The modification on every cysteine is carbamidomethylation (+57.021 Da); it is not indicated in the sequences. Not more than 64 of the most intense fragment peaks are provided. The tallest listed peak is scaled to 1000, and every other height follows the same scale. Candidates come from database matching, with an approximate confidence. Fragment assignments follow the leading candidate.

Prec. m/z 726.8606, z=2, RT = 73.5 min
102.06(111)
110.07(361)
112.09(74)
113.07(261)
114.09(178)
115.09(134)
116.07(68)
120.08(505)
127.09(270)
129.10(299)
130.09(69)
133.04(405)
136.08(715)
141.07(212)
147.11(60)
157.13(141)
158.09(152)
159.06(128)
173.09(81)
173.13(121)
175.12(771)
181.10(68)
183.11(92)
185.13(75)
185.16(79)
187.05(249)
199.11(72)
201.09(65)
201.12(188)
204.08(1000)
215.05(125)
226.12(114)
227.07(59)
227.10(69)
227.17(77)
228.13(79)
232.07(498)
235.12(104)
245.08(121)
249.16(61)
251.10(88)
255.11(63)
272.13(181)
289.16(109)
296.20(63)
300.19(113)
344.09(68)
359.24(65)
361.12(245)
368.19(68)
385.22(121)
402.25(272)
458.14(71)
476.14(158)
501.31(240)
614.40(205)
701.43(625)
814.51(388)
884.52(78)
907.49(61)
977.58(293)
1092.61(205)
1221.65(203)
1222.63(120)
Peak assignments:
- 175.12: y1
- 289.16: y2
- 402.25: y3
- 501.31: y4
- 614.40: y5
- 701.43: y6
- 814.51: y7
- 977.58: y8
- 1092.61: y9
- 1221.65: y10
- 232.07: b2
- 361.12: b3
- 476.14: b4
- 158.09: y1-NH3
- 272.13: y2-NH3
- 385.22: y3-NH3
- 458.14: b4-H2O
- 133.04: a1
- 204.08: a2
- 173.09: internal AE-CO
- 173.13: internal LS-CO
- 183.11: internal LS-H2O
- 201.09: internal AE
- 201.12: internal LS
- 227.07: internal ED-H2O
- 228.13: internal LN
- 245.08: internal ED
- 300.19: internal SLV
- 102.06: E immonium
- 112.09: R-NH3 immonium
- 136.08: Y immonium
Top candidate: CAEDYLSLVLNR (confident)
Mods: only the fixed ones
Chemical formula: C62H101N17O21S
Calculated mass: 1451.7079 Da
Error: -0.8 ppm
Explained intensity: 64%
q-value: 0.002
Measured neutral mass: 1451.707 Da

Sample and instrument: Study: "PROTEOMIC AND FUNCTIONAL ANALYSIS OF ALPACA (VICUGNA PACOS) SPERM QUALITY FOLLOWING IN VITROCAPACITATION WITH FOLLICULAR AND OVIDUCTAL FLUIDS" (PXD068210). The specimen is from Vicugna pacos. Conditions of this sample: material: follicular fluid; time: preovulatory (7-9 mm follicles). Protease used: trypsin. Mass spectrometer Q Exactive, fragmentation HCD.